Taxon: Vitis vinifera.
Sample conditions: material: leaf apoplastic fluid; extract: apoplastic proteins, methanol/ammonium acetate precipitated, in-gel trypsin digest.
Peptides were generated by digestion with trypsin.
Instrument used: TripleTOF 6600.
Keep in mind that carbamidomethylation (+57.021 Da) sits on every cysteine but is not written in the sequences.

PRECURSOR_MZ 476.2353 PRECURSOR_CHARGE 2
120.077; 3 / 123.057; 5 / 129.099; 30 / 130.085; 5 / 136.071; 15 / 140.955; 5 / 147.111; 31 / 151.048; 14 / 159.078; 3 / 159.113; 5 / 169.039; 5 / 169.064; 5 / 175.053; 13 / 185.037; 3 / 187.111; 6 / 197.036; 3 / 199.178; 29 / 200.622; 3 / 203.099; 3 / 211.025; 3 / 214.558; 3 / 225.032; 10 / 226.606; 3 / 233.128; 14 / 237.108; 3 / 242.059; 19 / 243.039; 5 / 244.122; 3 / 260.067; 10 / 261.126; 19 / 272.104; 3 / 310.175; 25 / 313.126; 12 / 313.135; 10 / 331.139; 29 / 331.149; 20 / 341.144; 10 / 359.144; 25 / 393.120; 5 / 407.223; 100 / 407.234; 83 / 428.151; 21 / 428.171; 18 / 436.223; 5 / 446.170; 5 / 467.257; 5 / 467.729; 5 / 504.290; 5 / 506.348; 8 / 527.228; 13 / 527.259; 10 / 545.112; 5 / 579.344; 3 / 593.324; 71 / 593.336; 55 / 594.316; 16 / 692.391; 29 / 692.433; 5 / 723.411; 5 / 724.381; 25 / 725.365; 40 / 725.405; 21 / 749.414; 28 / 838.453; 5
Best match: (ac)-CGVSVPYK
Estimated confidence: 90%
Modifications: acetylation on the N-terminus
Formula: C42H66N10O13S
Calculated mass: 950.4532 Da
Mass error: +3.0 ppm
Order not shown by the fragments: none
Peak annotations: 129.099 y1-H2O | 130.085 y1-NH3 | 147.111 y1 | 175.053 a1 | 233.128 internal-PY-CO | 242.059 b2-H2O | 260.067 b2 | 261.126 internal-PY | 310.175 y2 | 331.139 a3 | 407.223 y3 | 428.151 b4-H2O | 446.170 b4 | 527.228 b5-H2O | 593.324 y5 | 692.391 y6 | 749.414 y7